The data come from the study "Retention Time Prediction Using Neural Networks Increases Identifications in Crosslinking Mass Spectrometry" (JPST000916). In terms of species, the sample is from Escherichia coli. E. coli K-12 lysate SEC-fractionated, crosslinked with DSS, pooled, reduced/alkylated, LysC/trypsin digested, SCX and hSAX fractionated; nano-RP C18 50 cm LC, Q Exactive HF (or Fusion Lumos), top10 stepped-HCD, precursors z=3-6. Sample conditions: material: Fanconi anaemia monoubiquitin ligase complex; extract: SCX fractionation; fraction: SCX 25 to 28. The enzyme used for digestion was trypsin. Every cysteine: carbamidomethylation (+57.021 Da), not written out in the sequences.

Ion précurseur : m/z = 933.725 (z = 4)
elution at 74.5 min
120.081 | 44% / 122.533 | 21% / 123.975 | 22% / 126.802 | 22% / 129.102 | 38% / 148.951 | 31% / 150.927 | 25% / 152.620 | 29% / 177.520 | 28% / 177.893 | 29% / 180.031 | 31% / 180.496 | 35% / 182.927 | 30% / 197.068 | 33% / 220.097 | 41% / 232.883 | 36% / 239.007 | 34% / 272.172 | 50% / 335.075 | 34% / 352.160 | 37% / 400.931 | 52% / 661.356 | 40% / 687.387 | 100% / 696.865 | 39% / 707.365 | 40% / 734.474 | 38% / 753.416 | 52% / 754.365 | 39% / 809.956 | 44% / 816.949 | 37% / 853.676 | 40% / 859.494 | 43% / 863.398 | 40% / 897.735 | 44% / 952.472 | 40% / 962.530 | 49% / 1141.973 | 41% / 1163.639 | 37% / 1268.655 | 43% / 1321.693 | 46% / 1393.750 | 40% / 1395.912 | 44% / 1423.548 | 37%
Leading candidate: TPDKLFSFAESAEENGYQVIIAGAGGAAHLPGMIAAK [60%] / something else [40%]
Precursor neutral mass: 3730.871 Da
Peak annotations: F immonium = 120.081, y1-H2O = 129.102, y15++ = 661.356, y7 = 687.387, y17++ = 753.416, y18++ = 809.956, y19++ = 859.494, y15 = 1321.693